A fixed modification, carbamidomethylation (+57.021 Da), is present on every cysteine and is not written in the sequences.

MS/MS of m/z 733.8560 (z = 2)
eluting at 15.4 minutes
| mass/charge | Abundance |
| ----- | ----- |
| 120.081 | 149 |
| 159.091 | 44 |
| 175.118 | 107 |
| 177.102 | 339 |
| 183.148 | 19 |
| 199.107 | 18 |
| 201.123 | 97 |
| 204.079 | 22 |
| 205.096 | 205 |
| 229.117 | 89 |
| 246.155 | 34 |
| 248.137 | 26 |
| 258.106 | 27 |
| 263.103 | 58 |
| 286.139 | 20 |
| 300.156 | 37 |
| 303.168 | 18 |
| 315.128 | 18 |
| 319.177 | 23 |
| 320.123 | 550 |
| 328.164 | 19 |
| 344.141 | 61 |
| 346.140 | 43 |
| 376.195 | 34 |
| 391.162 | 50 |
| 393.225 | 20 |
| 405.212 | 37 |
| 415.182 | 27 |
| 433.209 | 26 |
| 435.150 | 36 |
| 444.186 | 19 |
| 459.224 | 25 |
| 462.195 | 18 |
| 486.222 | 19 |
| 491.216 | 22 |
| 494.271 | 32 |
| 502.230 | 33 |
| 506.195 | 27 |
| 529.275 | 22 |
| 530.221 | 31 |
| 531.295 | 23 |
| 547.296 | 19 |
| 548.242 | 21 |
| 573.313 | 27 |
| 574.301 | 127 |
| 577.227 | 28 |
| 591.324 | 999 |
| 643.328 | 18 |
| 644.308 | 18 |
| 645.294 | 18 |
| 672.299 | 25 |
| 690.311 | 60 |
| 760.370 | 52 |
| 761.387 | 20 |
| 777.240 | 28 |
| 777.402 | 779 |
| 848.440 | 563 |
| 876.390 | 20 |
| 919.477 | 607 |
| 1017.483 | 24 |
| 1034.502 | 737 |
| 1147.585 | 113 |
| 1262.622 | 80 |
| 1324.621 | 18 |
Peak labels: 175.118 y(1) | 246.155 y(2) | 393.225 y(3) | 494.271 y(4) | 591.324 y(5) | 777.402 y(6) | 848.440 y(7) | 919.477 y(8) | 1034.502 y(9) | 1147.585 y(10) | 574.301 y(10)^2+ | 1262.622 y(11) | 205.096 b(2) | 320.123 b(3) | 433.209 b(4) | 548.242 b(5) | 690.311 b(7) | 876.390 b(8) | 376.195 y(3)-NH3 | 573.313 y(5)-H2O | 760.370 y(6)-NH3 | 1017.483 y(9)-NH3 | 530.221 b(5)-H2O | 672.299 b(7)-H2O | 177.102 a(2) | 405.212 a(4) | 199.107 internal-PT | 201.123 internal-DL-CO | 229.117 internal-DL | 258.106 internal-DAA | 263.103 internal-FD | 300.156 internal-LDA | 415.182 internal-DLDA | 444.186 internal-DAAW | 491.216 internal-FDLD | 120.081 imm(F) | 159.091 imm(W)
Sequence: GFDLDAAWPTFAR (very strong)
Modified residues: none | Chemical formula: C69H95N17O19 | Calculated mass: 1465.6990 Da | Error: -1.1 ppm | Share of listed intensity explained: 90% | Cleavages seen: 11 of 12 | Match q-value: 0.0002 | Precursor neutral mass: 1465.697 Da | Order taken from the database: G1-F2

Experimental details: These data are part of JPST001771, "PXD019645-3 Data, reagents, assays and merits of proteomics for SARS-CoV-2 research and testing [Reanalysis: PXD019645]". Sample conditions: material: cells. Cleavage enzyme: trypsin. Measurements were performed with Orbitrap Fusion Lumos as the instrument.